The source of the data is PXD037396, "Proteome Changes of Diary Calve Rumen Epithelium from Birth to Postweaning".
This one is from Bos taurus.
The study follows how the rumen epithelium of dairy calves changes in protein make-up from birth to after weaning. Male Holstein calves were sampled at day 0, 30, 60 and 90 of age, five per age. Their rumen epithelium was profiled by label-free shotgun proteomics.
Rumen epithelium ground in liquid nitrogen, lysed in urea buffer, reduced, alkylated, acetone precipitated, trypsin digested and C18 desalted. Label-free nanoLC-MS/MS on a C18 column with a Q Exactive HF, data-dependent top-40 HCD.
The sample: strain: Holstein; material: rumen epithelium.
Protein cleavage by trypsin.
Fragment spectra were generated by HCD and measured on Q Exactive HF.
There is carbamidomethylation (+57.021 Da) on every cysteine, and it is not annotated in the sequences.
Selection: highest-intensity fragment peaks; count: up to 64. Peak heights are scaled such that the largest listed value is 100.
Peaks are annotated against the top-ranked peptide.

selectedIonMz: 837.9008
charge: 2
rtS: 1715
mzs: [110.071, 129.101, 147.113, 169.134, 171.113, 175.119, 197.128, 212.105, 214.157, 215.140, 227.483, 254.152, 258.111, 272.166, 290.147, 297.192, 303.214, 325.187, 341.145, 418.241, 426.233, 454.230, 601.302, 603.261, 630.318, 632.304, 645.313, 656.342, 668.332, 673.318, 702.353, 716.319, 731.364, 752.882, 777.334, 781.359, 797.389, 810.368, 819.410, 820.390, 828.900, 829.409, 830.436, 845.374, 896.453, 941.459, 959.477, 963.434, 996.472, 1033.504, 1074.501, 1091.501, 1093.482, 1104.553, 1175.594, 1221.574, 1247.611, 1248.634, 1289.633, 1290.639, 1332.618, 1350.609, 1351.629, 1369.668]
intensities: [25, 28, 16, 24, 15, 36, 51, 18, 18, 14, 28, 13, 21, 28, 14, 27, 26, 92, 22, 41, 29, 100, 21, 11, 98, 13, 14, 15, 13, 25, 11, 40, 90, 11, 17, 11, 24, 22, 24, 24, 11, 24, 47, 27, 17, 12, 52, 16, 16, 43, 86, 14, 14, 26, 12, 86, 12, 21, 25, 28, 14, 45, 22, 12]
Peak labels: {"y1": 147.113, "y2": 303.214, "y3": 418.241, "y5": 630.318, "y6": 731.364, "y7": 830.436, "y8": 959.477, "y9": 1074.501, "y10": 1221.574, "y11": 1350.609, "b2": 197.128, "b3": 325.187, "b4": 454.230, "b5": 601.302, "b6": 716.319, "b7": 845.374, "y1-H2O": 129.101, "y8-H2O": 941.459, "y11-H2O": 1332.618, "a2": 169.134, "a3": 297.192, "a4": 426.233, "parent-H2O^2": 828.900, "int. QE": 258.111}
Best hit: (+26)-LGQEFDEVTPDDRK
Confidence: moderate, 80%